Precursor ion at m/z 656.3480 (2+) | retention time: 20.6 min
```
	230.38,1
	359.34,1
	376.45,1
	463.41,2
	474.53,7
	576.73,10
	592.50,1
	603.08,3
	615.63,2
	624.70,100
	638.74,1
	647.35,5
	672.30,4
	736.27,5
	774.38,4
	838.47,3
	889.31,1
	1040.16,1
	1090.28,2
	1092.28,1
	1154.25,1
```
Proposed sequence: (+229.16)-EDM(+15.99)DISK(+229.16)
Probability correct: 99%
Chemical formula: C49[13C]8H96N10[15N]2O20S | Mass error: +1.6 ppm
Peak identities:
- 376.45: y1 +K(+229.16)
- 463.41: y2 +S
- 576.73: y3 +I
- 838.47: y5 +M(+15.99)D
- 474.53: b2 +(+229.16)-ED
- 736.27: b4 +M(+15.99)D
- 647.35: precursor-18^2+

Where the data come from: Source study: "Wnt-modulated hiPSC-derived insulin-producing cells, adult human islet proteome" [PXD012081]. organism=Homo sapiens. Recorded for this sample: run type: fraction series; material: hiPSC-derived pancreatic endocrine cells and adult pancreatic islets (mixed in TMT pool); extract: basic pH reversed-phase peptide fraction. Proteolysis: trypsin. Instrument used: Orbitrap Fusion. Fragmentation used: CID. Expect fragment mass errors of up to 0.5 m/z.